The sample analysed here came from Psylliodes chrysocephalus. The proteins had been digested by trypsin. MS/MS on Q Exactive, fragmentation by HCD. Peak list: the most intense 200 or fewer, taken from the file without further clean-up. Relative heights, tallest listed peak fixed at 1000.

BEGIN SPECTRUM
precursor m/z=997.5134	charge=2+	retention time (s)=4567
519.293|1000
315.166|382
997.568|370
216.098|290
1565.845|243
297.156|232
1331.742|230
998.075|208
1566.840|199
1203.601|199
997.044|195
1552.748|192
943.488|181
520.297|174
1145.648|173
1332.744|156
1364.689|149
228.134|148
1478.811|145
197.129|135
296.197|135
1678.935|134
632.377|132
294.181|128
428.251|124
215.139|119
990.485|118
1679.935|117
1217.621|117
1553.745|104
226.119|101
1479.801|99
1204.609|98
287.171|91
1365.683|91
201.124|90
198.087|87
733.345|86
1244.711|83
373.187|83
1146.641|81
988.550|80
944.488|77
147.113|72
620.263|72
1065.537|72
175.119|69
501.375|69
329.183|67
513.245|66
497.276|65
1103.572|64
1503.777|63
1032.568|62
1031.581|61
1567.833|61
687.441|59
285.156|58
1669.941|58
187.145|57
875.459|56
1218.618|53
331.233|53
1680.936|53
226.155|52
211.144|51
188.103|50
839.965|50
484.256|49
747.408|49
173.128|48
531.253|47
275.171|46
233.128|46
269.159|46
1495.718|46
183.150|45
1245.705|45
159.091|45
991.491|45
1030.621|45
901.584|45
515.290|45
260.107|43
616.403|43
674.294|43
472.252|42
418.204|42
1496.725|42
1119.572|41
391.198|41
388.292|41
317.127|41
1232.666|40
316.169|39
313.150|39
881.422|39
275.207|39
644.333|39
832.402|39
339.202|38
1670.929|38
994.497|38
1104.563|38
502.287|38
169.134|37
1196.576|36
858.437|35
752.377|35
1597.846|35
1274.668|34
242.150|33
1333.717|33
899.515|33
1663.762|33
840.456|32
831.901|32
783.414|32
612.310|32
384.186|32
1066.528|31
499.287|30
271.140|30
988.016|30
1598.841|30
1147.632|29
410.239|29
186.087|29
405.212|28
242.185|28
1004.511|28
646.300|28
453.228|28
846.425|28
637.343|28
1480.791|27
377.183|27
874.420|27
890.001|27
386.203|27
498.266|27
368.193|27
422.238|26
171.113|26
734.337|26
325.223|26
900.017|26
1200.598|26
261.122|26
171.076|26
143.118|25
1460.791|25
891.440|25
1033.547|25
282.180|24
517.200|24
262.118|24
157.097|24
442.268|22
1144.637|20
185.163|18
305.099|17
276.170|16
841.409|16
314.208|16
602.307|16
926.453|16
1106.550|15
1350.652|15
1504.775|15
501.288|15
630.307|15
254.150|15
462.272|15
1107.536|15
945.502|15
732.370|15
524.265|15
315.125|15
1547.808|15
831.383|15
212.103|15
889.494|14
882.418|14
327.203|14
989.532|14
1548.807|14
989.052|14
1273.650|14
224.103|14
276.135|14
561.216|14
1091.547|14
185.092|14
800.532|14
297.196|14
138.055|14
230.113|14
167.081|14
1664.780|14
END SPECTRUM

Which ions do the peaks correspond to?
y1 = 147.113, y2 = 294.181, y3 = 422.238, y4 = 519.293, y5 = 632.377, y6 = 747.408, y7 = 875.459, y8 = 990.485, y9 = 1103.572, y10 = 1217.621, y11 = 1364.689, y12 = 1495.718, y13 = 1552.748, b2 = 215.139, b3 = 314.208, b4 = 442.268, b5 = 499.287, b8 = 891.440, b9 = 1004.511, y2-H2O = 276.170, y3-NH3 = 405.212, y7-NH3 = 858.437, y10-NH3 = 1200.598, y14-NH3 = 1663.762, y14-H2O²⁺ = 831.901, y14-NH3²⁺ = 832.402, y15-H2O²⁺ = 881.422, b2-H2O = 197.129, b3-H2O = 296.197, b6-H2O = 612.310, b8-NH3 = 874.420, a2 = 187.145, internal VQG = 285.156, internal QGM = 317.127, internal TVQ = 329.183, internal IPQ = 339.202, internal PQF = 373.187, internal TVQG = 386.203, y4 13C = 520.297, y8 13C = 991.491, y10 13C = 1218.618, y11 13C = 1365.683, y12 13C = 1496.725, y13 13C = 1553.745

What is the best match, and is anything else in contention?
#1 ITVQGMFNLDQDIPQFK (0.90)

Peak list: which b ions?
b2, b3, b4, b5, b8 and b9.

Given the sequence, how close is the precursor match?
The m/z calculates to 997.5062, so the error is +7.2 ppm.

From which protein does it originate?
Exportin-1 (PSYICH_LOCUS2329, A0A9P0G988), residues 986 to 1002.